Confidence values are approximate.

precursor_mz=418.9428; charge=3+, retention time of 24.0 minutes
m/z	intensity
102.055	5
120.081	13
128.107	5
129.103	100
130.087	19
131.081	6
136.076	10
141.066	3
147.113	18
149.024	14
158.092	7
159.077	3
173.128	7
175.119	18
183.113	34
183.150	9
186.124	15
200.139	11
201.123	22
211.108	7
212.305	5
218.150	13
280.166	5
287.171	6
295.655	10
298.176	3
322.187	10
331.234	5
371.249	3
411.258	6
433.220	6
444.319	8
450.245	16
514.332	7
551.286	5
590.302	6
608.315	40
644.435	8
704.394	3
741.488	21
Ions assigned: {"y1": 147.113, "y2": 218.150, "y3": 331.234, "y4": 444.319, "y6": 644.435, "y7": 741.488, "y7^2": 371.249, "b5": 514.332, "y1-H2O": 129.103, "y1-NH3": 130.087, "y2-H2O": 200.139, "y2-NH3": 201.123, "int PTV-H2O": 280.166, "int TGK": 287.171, "int PTV": 298.176, "int PTVI": 411.258}
Shortlist:
#1 KVTGKPTVIIAK, 99%
Backbone bonds with an ion: 6 of 11; Protein's organism: Clostridioides difficile; Neutral mass: 1253.807 Da

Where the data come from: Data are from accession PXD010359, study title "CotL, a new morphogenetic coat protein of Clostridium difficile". Organism(s): Clostridioides difficile 630. Proteins were proteolysed with trypsin. Acquisition: HCD on Q Exactive HF.